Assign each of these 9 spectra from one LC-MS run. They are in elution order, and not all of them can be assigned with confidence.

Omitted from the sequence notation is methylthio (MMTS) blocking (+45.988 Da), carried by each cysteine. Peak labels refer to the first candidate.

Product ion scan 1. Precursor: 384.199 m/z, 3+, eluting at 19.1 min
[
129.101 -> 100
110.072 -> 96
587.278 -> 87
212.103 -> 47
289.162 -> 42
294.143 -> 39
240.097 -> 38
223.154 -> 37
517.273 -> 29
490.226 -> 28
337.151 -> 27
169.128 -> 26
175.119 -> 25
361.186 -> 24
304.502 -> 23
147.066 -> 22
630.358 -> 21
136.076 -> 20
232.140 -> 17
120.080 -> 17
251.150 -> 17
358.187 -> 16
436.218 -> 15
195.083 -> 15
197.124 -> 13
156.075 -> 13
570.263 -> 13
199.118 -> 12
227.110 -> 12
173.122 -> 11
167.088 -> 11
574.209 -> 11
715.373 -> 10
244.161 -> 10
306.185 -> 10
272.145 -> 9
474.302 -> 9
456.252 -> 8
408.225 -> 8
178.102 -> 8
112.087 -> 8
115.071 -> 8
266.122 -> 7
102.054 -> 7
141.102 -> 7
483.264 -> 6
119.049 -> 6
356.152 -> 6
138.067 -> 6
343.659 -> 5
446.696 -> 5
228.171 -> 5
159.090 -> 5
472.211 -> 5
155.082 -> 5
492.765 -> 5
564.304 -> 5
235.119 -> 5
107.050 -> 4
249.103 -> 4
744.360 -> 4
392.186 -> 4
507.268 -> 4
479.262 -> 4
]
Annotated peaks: no ion series assigned
Likeliest peptide: not identified
Measured neutral mass: 1149.575 Da

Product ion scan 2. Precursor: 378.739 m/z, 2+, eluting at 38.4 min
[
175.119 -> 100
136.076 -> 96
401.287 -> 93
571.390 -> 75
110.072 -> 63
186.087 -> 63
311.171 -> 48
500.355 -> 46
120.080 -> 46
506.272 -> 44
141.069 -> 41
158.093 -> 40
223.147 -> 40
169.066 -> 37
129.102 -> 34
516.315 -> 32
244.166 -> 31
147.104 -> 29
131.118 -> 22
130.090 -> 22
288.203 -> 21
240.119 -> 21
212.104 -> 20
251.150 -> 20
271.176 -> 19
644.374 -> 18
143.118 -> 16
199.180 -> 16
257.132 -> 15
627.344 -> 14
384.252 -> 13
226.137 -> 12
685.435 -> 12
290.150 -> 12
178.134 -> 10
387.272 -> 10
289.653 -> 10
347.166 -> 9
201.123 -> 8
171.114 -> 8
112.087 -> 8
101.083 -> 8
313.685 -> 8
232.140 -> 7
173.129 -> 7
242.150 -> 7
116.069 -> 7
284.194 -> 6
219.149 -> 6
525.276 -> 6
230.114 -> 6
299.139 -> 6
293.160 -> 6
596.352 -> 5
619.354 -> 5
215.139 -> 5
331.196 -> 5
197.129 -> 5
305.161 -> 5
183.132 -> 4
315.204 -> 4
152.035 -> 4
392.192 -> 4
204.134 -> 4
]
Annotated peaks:
| m/z | ion |
|---|---|
| 112.087 | imm R-NH3 |
| 158.093 | a2+ |
| 175.119 | y1+ |
| 186.087 | b2+ |
| 271.176 | y2-NH3+ |
| 284.194 | internal AVL |
| 288.203 | y2+ |
| 401.287 | y3+ |
| 500.355 | y4+ |
| 571.390 | y5+ |
| 685.435 | y6+ |
Likeliest peptide: ANAVLIR (prob. 95%)
Calculated mass: 755.4654 Da; Intensity explained: 34%; Measured neutral mass: 755.463 Da

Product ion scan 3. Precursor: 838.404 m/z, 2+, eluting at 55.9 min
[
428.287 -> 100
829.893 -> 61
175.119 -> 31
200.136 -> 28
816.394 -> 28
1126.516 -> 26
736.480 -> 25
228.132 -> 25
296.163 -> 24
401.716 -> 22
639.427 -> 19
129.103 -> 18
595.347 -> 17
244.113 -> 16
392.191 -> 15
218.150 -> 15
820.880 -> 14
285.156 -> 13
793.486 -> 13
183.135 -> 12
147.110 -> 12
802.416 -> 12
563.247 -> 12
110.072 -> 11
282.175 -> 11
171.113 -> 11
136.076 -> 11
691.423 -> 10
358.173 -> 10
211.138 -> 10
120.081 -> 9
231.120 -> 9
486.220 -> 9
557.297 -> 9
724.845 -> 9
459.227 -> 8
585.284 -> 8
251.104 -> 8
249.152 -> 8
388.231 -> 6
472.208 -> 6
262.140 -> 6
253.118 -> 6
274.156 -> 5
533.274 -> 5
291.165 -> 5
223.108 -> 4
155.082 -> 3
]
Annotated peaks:
| m/z | ion |
|---|---|
| 120.081 | imm F |
| 175.119 | y1+ |
| 228.132 | b2+ |
| 285.156 | b3+ |
| 388.231 | y3+ |
| 459.227 | y7++ |
| 472.208 | internal EENV |
| 533.274 | b5+ |
| 724.845 | y12++ |
| 802.416 | y6+ |
| 829.893 | precursor-NH3++ |
| 1126.516 | y9-NH3+ |
Likeliest peptide: NLGFTPEDREENVR (prob. 90%)
Calculated mass: 1674.7962 Da; Intensity explained: 28%; Measured neutral mass: 1674.793 Da

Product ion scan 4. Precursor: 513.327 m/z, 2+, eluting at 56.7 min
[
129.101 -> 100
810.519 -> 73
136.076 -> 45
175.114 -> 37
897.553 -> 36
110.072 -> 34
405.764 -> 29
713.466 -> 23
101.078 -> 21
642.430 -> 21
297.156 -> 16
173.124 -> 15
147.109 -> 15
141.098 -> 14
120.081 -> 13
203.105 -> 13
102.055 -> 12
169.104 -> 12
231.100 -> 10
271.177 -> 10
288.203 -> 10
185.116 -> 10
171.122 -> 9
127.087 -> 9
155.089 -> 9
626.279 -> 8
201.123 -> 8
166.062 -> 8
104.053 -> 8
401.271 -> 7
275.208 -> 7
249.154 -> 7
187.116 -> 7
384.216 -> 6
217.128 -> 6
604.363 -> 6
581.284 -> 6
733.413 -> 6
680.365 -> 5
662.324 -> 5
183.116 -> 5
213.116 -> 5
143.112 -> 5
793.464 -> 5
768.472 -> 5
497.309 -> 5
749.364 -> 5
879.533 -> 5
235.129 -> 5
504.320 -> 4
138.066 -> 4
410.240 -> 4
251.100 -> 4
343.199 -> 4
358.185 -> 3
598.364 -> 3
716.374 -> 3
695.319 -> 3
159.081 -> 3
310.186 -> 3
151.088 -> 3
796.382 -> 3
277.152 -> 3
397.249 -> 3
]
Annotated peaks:
| m/z | ion |
|---|---|
| 271.177 | y2-NH3+ |
| 288.203 | y2+ |
| 297.156 | internal PAQ |
| 397.249 | y7-NH3++ |
| 405.764 | y7++ |
| 410.240 | internal PAQI |
| 504.320 | precursor-H2O++ |
| 642.430 | y5+ |
| 713.466 | y6+ |
| 810.519 | y7+ |
| 879.533 | y8-H2O+ |
| 897.553 | y8+ |
Likeliest peptide: KSPAQILLR (prob. 95%)
Calculated mass: 1024.6393 Da; Intensity explained: 30%; Measured neutral mass: 1024.639 Da

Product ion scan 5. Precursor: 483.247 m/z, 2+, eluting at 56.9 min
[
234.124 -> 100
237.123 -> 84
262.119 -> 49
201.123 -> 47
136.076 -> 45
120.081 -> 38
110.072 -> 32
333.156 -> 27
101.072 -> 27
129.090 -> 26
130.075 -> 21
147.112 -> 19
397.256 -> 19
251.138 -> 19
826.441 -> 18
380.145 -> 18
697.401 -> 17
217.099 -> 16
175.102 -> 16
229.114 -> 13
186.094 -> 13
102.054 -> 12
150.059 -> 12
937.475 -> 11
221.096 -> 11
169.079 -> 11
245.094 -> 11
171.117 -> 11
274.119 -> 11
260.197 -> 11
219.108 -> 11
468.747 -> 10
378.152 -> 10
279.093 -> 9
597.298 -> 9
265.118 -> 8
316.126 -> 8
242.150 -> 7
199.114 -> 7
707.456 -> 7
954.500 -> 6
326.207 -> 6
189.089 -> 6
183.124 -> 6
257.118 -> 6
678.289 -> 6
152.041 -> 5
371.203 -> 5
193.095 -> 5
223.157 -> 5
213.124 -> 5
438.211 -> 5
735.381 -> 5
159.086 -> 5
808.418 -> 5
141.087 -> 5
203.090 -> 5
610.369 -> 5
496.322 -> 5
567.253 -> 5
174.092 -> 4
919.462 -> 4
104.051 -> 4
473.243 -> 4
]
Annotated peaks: no ion series assigned
Likeliest peptide: unidentified
Measured neutral mass: 964.479 Da

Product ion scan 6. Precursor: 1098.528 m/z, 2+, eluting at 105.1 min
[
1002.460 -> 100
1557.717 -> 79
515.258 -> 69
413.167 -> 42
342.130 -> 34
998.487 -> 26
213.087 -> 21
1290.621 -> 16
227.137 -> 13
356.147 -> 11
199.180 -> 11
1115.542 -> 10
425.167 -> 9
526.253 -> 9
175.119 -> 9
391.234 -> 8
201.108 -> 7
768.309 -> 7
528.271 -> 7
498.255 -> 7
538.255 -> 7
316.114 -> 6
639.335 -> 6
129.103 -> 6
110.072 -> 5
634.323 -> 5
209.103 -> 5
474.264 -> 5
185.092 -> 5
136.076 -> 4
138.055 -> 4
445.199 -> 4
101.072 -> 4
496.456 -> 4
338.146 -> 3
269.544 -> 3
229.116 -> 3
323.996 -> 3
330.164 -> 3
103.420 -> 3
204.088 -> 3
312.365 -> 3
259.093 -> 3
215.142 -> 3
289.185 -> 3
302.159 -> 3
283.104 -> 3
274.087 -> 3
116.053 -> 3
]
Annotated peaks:
| m/z | ion |
|---|---|
| 101.072 | imm Q |
| 175.119 | y1+ |
| 185.092 | internal PD-CO |
| 199.180 | a2+ |
| 213.087 | internal PD |
| 259.093 | internal EE |
| 316.114 | internal DEA |
| 330.164 | internal ESI |
| 342.130 | internal PDE |
| 356.147 | internal PEE |
| 413.167 | internal PDEA |
| 515.258 | y4+ |
| 639.335 | b6+ |
| 1002.460 | y8+ |
| 1115.542 | y9+ |
| 1557.717 | y13+ |
Likeliest peptide: LLPDEAPEESIPFQDPNER (prob. 85%)
Calculated mass: 2195.0382 Da; Intensity explained: 68%; Measured neutral mass: 2195.041 Da

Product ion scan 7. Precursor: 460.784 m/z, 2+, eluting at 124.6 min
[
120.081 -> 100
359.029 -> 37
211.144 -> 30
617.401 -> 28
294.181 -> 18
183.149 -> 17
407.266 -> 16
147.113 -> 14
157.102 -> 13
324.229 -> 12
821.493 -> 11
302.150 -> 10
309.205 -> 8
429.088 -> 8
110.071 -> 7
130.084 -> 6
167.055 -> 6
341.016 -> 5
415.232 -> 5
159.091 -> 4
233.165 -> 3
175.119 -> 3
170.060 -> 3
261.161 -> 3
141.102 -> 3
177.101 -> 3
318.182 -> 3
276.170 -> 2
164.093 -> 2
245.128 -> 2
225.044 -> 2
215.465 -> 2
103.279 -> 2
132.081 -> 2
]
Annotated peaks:
| m/z | ion |
|---|---|
| 120.081 | imm F |
| 147.113 | y1+ |
| 183.149 | internal PI-CO |
| 211.144 | internal PI |
| 233.165 | internal IF-CO |
| 245.128 | internal FP |
| 261.161 | internal IF |
| 276.170 | a3+ |
| 294.181 | y2+ |
| 302.150 | internal GFP |
| 309.205 | y5++ |
| 324.229 | internal PII |
| 407.266 | y3+ |
| 415.232 | internal GFPI |
| 617.401 | y5+ |
| 821.493 | y7+ |
Likeliest peptide: VGFPIIFK (prob. 85%)
Calculated mass: 919.5531 Da; Intensity explained: 72%; Measured neutral mass: 919.553 Da

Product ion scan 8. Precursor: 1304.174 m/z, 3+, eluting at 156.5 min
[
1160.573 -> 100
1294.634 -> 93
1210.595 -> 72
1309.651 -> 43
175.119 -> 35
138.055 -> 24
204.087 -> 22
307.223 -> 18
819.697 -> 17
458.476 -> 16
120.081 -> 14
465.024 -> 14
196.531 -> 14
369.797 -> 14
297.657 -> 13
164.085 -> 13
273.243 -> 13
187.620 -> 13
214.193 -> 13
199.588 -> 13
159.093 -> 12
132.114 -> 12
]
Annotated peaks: no ion series assigned
Likeliest peptide: no reliable match
Measured neutral mass: 3909.500 Da

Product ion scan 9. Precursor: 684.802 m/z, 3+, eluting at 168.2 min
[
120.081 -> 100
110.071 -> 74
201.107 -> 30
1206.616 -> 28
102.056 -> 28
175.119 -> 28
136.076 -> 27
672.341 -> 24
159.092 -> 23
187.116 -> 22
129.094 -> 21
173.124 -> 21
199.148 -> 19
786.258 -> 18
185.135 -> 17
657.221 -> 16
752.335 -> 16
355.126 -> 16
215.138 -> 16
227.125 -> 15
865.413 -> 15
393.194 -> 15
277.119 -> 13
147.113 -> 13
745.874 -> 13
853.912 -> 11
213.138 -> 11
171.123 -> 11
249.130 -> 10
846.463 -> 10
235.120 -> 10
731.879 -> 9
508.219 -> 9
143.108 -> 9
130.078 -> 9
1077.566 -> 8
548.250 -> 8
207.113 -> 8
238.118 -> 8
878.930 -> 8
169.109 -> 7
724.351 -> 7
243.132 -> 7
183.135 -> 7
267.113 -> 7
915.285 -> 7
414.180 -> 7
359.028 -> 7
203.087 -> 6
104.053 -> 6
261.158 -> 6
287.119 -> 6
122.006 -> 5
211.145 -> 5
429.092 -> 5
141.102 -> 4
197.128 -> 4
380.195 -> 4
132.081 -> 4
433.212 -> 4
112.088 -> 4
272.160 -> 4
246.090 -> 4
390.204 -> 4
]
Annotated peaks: no ion series assigned
Likeliest peptide: no peptide assigned
Measured neutral mass: 2051.384 Da

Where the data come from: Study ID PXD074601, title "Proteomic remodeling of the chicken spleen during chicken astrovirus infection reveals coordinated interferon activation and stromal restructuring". Origin (species): Gallus gallus. Experimental condition: strain: specific-pathogen-free White Leghorn; material: spleen; time: 4 days post-infection. Proteins were digested with trypsin. Instrument of acquisition: Q Exactive.